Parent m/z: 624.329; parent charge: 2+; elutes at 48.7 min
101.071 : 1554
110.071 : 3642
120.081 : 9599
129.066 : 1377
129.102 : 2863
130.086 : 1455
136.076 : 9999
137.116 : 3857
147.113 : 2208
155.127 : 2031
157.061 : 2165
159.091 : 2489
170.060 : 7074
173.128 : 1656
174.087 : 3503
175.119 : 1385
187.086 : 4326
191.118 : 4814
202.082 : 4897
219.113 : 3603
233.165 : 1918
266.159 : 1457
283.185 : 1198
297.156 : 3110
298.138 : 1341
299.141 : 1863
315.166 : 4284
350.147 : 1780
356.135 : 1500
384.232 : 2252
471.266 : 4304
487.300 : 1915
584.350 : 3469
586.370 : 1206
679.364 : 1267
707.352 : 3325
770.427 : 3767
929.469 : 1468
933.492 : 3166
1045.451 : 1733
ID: NSLYWLSTQK[+8.0142]
Confidence: confident
Chemical formula: C51[13C]6H86N12[15N]2O17
Explained intensity: 48%
Backbone bonds with an ion: 8 of 9
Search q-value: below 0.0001
Protein match: TATA box-binding protein-associated factor RNA polymerase I subunit B (TAF1B, Q53T94)
Position in protein: 509-518
Organism: Homo sapiens
Observed mass: 1246.643 Da
Residues whose order the peaks leave open: N1-S2
Interpreted peaks: 136.08 [imm. Y]; 202.08 [b2+]; 471.27 [y4+]; 315.17 [b3+]; 137.12 [y1-H2O+]; 770.43 [y6+]; 174.09 [a2+]; 584.35 [y5+]; 933.49 [y7+]; 297.16 [b3-H2O+]; 159.09 [imm. W]; 384.23 [y3+]; 155.13 [y1+]; 350.15 [internal YW]; 101.07 [imm. Q]; 266.16 [y2-NH3+]; 298.14 [b3-NH3+]; 283.19 [y2+]

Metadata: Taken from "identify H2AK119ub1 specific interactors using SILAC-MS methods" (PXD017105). The sample under study is from Homo sapiens. Experimental condition: strain: HEK293T; material: nuclear extract pull-down; extract: mononucleosome pull-down, in-gel digest; bait: H2AK119ub1 mononucleosome and unmodified H2A mononucleosome mixed. Proteolysis was carried out with trypsin. The peptide ions were fragmented by HCD; the mass spectrometer was Q Exactive.